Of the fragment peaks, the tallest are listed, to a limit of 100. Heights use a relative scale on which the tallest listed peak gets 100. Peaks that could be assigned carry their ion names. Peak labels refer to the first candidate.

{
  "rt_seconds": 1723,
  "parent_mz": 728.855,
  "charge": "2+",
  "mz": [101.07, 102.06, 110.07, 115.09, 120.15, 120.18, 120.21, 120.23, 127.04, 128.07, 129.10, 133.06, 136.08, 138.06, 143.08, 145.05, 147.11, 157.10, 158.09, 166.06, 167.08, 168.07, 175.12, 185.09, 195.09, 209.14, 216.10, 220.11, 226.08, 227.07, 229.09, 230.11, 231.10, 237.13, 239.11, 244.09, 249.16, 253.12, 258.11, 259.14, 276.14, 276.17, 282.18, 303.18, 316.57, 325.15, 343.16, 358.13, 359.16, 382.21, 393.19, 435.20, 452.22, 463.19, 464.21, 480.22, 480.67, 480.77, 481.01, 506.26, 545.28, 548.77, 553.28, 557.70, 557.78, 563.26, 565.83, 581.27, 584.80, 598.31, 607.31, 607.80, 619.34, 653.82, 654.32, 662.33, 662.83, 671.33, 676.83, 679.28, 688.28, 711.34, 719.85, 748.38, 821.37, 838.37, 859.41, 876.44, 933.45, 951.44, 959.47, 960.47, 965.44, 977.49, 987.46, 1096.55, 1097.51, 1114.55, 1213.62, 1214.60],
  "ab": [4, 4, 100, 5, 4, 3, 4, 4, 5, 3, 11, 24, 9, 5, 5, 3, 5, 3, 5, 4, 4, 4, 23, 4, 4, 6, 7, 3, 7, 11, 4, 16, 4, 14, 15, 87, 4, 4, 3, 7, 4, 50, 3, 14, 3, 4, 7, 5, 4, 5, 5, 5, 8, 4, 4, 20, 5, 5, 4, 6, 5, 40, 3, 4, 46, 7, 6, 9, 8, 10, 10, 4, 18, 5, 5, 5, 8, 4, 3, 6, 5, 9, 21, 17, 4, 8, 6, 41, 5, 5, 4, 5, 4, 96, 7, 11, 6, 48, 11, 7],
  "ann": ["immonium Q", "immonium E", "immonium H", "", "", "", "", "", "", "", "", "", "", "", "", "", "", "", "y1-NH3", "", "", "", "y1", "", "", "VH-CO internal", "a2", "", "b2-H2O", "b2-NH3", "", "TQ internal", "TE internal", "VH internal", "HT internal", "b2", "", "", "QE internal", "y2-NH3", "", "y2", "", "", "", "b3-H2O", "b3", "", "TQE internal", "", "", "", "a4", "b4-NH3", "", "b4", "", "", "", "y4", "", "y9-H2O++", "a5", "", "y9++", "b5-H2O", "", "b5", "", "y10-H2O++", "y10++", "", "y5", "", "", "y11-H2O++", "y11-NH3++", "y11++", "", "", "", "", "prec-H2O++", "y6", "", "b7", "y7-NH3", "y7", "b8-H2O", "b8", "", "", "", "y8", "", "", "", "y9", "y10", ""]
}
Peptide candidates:
- DQVHTQELTETR, 99%
Modifications: none
Share of listed intensity explained: 73%
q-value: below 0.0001
Taxon: Drosophila melanogaster
Observed mass: 1455.695 Da

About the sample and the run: Organism(s): Drosophila melanogaster. Proteins were proteolysed with trypsin. Instrument = Q Exactive; fragmentation = HCD.